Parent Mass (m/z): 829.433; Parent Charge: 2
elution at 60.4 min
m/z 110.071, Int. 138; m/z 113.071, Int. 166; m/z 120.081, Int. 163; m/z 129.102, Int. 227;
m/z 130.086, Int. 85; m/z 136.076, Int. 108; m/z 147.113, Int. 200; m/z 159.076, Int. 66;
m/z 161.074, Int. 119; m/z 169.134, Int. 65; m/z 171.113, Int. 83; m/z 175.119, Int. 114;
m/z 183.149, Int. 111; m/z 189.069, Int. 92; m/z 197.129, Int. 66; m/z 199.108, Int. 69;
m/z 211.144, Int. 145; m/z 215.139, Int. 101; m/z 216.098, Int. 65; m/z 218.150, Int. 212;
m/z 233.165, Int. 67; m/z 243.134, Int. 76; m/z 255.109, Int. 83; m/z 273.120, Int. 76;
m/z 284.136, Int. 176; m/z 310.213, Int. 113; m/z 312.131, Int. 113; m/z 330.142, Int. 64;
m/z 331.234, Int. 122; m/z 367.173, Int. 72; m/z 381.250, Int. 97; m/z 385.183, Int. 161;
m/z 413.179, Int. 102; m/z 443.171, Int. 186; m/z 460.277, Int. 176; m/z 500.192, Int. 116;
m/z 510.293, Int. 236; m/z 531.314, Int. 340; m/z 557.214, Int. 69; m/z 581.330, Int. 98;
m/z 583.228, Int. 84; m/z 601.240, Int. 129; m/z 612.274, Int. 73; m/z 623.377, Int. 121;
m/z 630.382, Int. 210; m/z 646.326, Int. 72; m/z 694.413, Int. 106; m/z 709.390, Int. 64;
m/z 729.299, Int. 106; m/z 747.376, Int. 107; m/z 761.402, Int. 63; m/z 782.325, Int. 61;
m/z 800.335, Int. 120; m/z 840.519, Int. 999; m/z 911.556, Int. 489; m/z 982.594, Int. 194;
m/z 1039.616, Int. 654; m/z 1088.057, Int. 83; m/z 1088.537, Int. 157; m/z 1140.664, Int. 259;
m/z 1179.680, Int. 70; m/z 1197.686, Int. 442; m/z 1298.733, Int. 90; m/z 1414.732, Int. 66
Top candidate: GMGGGTGTGAAPIVAEIAK
Match probability: 0.99
PTMs: none
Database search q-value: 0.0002
Order taken from the database: G1-M2, P12-I13
Peak annotations:
y1	147.113
y2	218.150
y3	331.234
y4	460.277
y5	531.314
y6	630.382
y8	840.519
y9	911.556
y10	982.594
y11	1039.616
y12	1140.664
y13	1197.686
y14	1298.733
b2	189.069
y1-18	129.102
y1-17	130.086
y13-18	1179.680
b6-18	443.171
b7-18	500.192
b8-18	601.240
b10-18	729.299
b11-18	800.335
a2	161.074
GT internal	159.076
VA internal	171.113
PI-28 internal	183.149
PI internal	211.144
EI-28 internal	215.139
GGT internal	216.098
EI internal	243.134
GGGT internal	273.120
PIV internal	310.213
APIV internal	381.250
PIVAE internal	510.293
PIVAEI internal	623.377

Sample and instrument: Peptides were generated by digestion with trypsin. Instrument: Orbitrap Exploris 480, HCD.